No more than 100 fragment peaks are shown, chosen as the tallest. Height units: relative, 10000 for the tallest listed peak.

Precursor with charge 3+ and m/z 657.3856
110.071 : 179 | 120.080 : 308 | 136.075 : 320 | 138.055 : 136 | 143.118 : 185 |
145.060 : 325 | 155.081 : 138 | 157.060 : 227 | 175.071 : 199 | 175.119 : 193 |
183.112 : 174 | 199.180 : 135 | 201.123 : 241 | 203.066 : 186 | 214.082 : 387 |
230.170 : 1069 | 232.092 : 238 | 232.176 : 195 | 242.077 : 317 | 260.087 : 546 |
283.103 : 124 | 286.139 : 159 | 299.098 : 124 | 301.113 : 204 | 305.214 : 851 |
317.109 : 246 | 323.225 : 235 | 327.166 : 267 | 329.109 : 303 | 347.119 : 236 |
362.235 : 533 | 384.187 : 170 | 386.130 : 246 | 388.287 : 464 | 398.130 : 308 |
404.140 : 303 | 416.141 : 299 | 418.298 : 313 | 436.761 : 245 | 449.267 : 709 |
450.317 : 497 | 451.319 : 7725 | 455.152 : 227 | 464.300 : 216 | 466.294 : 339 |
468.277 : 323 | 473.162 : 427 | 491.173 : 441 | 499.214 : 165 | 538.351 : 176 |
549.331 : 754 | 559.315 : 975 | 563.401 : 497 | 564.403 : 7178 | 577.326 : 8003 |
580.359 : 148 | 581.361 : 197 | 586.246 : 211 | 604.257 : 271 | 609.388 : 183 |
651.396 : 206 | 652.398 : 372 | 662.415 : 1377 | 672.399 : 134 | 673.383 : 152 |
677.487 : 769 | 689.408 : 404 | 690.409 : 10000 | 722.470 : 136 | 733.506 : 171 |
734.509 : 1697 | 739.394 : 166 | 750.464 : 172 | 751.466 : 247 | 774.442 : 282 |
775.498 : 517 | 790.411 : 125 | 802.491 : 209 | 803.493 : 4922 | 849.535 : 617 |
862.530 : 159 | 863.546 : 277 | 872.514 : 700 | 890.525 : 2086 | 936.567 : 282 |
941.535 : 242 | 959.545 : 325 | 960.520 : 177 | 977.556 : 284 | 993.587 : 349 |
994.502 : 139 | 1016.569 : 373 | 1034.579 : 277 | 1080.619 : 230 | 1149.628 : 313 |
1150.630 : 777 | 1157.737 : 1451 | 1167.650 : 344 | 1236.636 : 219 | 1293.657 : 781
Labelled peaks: internal-SG at 145.06, internal-SS-18 at 157.06, internal-SS at 175.07, internal-LS-18 at 183.11, internal-LS at 201.12, internal-SD at 203.07, internal-SSG-18 at 214.08, internal-SSG at 232.09, internal-GSD-18 at 242.08, internal-GSD at 260.09, internal-DGL at 286.14, intact tag at 305.21, internal-GSDG at 317.11, internal-SGSD at 347.12, b1 at 362.24, b2 at 449.27, y1 at 451.32, a3 at 549.33, b3-18 at 559.32, y2 at 564.40, b3 at 577.33, a4 at 662.42, b4-18 at 672.40, b4-17 at 673.38, y3 at 677.49, b4 at 690.41, y4 at 734.51, a5 at 775.50, b5 at 803.49, y5 at 849.54, a6 at 862.53, b6-18 at 872.51, b6 at 890.53, y6 at 936.57, b7-18 at 959.55, b7 at 977.56, y7 at 993.59, b8-18 at 1016.57, b8 at 1034.58, y8 at 1080.62, y9-17 at 1150.63, y9 at 1167.65, b10 at 1236.64, b11 at 1293.66
Assignment: [TMTpro]-GSQLLSSGSDGLLK[TMTpro] (99%)
PTMs: a TMTpro tag on the N-terminus and a TMTpro tag on K14
Calculated mass: 1969.1341 Da
Mass error: +0.4 ppm
Bonds covered: 13 of 13
Organism: Mus musculus
Another precursor seems to contribute: [TMTpro]-RPTDFIDPLASK[TMTpro], charge 3, m/z 656.72; its peaks: y2 at 538.35, y3 at 609.39, y4 at 722.47, b4 at 774.44, b7 at 1149.63

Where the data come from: The sample material stems from Mus musculus. Recorded for this sample: material: chondrocytes; extract: total protein (unenriched); fraction: 10. Protein cleavage by trypsin. Acquisition instrument: Orbitrap Fusion Lumos.